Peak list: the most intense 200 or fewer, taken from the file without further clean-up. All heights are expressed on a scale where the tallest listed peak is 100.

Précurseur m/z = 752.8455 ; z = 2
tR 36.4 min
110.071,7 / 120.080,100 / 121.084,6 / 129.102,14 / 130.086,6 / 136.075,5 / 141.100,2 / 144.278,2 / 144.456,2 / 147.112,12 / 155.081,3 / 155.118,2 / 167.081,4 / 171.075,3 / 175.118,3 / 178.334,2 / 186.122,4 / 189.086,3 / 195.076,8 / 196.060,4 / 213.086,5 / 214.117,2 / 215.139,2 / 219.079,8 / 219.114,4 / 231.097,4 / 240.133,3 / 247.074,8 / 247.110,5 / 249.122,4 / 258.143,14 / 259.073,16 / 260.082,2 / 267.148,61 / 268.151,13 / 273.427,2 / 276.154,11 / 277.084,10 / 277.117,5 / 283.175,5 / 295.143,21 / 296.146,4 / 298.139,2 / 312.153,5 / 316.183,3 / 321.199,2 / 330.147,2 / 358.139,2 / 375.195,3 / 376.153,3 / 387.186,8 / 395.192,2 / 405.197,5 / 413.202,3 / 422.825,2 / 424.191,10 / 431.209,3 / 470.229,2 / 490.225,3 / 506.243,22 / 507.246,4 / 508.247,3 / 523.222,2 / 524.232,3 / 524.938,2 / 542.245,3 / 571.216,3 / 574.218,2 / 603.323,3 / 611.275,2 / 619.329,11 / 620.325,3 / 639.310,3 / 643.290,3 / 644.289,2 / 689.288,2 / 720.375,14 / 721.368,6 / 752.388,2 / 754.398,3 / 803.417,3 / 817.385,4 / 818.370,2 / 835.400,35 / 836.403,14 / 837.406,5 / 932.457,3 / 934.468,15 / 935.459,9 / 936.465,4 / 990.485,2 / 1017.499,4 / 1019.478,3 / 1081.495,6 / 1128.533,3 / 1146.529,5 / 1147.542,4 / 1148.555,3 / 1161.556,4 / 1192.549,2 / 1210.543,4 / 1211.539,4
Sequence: FFEM(ox)VN(deam)TITEEK (0.99)
PTMs: oxidation on M4 and deamidation on N6
Elemental formula: C67H101N13O24S
Monoisotopic mass: 1503.6803 Da
Precursor mass error: -2.6 ppm
Explained intensity: 70%
Bond coverage: 10 of 11
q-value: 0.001
Taxon: Canis lupus
Residues whose order the peaks leave open: none
Annotated peaks:
mz,ion
120.080,immonium F
121.084,immonium F iso1
129.102,y1-H2O
130.086,y1-NH3
147.112,y1
213.086,int. TE-H2O
215.139,int. TI
219.114,int. M(ox)V-CO
231.097,int. TE
247.110,int. M(ox)V
249.122,int. FE-CO
258.143,y2-H2O
259.073,int. EM(ox)-H2O
267.148,a2
268.151,a2 iso1
276.154,y2
277.084,int. EM(ox)
277.117,int. FE
295.143,b2
296.146,b2 iso1
316.183,int. TIT
358.139,int. EM(ox)V-H2O
376.153,int. EM(ox)V
387.186,y3-H2O
405.197,y3
431.209,int. N(deam)TIT
506.243,y4
507.246,y4 iso1
523.222,int. FEM(ox)V
571.216,b4
619.329,y5
720.375,y6
817.385,y7-H2O
818.370,y7-NH3
835.400,y7
836.403,y7 iso1
837.406,y7 iso2
934.468,y8
1017.499,y9-CH4SO
1081.495,y9
1210.543,y10
1211.539,y10 iso1

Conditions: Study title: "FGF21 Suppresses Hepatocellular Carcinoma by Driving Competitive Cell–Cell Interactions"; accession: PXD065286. Sample: Canis lupus familiaris. MDCK cells with Tet-induced Scrib shRNA, biotin-switch assay, S-nitrosylated cysteines labelled with iodoTMT, anti-FLAG immunoprecipitation of ASK1, tryptic digestion, LC-MS/MS on Q Exactive. The sample: strain: MDCK; material: cells; genotype: FLAG-tagged ASK1 stable expression with tetracycline-inducible Scrib shRNA; extract: biotin switch, anti-FLAG immunoprecipitation of ASK1, trypsin digest. The sample was digested using trypsin. Analysis was carried out on Q Exactive.